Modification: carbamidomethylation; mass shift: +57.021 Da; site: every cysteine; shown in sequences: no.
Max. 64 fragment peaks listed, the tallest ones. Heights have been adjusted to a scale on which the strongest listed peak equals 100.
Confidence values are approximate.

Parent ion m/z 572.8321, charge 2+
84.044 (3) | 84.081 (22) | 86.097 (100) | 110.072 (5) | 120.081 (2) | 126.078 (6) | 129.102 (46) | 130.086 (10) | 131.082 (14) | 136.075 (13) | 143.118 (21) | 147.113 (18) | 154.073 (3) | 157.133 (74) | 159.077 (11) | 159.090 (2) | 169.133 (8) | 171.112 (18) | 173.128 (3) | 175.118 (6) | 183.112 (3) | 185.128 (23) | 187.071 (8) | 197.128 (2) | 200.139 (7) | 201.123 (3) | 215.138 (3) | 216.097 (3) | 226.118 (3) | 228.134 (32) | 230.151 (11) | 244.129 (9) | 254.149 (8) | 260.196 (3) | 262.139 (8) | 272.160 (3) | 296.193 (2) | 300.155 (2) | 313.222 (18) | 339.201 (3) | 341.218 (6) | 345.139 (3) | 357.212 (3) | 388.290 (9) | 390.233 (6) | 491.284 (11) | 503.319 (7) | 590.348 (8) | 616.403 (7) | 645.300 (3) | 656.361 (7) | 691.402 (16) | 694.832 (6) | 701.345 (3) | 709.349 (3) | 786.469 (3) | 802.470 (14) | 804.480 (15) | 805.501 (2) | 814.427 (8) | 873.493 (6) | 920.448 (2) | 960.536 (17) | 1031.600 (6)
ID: ALSAGELDKIK
Estimated probability: 99%
Monoisotopic mass: 1143.6499 Da; Error: -0.3 ppm; Precursor neutral mass: 1143.650 Da; Residues the ladder does not order: A1-L2, G5-E6
What each peak is: imm(E-H2O) (84.044) | imm(K-NH3) (84.081) | imm(L/I) (86.097) | y1-H2O (129.102) | y1-NH3 (130.086) | internal SA-CO (131.082) | y1 (147.113) | a2 (157.133) | internal SA (159.077) | internal LS-CO (173.128) | internal LS-H2O (183.112) | b2 (185.128) | internal GE (187.071) | internal LS (201.123) | internal SAG (216.097) | internal DK (244.129) | b3-H2O (254.149) | y2 (260.196) | b3 (272.160) | internal GEL (300.155) | internal SAGE (345.139) | internal LDK (357.212) | y3 (388.290) | y4 (503.319) | y5 (616.403) | y7 (802.470) | y8 (873.493) | y9 (960.536)

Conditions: The biological material was derived from Hyphomicrobium sp. MC8b. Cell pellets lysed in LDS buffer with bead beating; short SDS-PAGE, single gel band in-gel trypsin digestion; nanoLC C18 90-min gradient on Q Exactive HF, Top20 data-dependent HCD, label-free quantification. Sample conditions: strain: MC8b; material: cells; medium: mineral minimal medium; time: exponential phase; genome: PRJEB40967. Protein digestion was performed with trypsin. The mass spectrometer used for acquisition was Q Exactive HF.